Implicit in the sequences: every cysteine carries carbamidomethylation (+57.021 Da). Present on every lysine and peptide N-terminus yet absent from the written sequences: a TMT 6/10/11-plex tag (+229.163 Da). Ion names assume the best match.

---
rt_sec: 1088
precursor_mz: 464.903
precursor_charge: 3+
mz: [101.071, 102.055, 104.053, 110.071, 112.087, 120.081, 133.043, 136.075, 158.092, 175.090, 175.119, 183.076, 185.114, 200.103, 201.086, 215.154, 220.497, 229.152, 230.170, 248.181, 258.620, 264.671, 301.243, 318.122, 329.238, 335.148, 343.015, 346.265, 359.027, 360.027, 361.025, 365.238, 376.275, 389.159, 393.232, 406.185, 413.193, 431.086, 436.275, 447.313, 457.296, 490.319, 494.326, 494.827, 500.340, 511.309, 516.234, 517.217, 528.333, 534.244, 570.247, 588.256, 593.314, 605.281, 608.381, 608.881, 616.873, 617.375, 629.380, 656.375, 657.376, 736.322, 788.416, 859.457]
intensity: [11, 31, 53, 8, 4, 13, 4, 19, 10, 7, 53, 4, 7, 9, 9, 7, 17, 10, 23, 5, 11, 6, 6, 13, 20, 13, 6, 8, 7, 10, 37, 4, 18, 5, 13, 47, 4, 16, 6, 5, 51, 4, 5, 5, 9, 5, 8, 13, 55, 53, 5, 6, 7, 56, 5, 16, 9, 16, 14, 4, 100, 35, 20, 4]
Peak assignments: [(175.119, "y1 +R"), (335.148, "y2 +C"), (406.185, "y3 +A"), (534.244, "y4 +Q"), (605.281, "y5 +A"), (736.322, "y6 +M"), (329.238, "b1 +V"), (457.296, "b2 +Q"), (528.333, "b3 +A"), (657.376, "b4 +E"), (788.416, "b5 +M"), (859.457, "b6 +A"), (158.092, "y1-NH3"), (318.122, "y2-NH3"), (389.159, "y3-NH3"), (516.234, "y4-H2O"), (517.217, "y4-NH3"), (588.256, "y5-NH3"), (511.309, "b3-NH3"), (301.243, "a1"), (500.340, "a3"), (629.380, "a4"), (183.076, "int AE-H2O"), (200.103, "int QA"), (201.086, "int AE"), (101.071, "imm. Q"), (102.055, "imm. E"), (104.053, "imm. M"), (112.087, "imm. R-NH3"), (133.043, "imm. C(cam)"), (230.170, "cleaved tag")]
Plausible peptides:
1. VQAEMAQACR, 99%
Modifications: only the fixed ones
Calculated mass: 1391.6852 Da
Explained intensity: 70%
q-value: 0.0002
Residues whose order the peaks leave open: none

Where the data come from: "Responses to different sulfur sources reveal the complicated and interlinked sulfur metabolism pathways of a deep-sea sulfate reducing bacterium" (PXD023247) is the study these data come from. Taxon: Oceanidesulfovibrio marinus. Digest: trypsin. Spectra were acquired by HCD fragmentation; the instrument was Q Exactive Plus.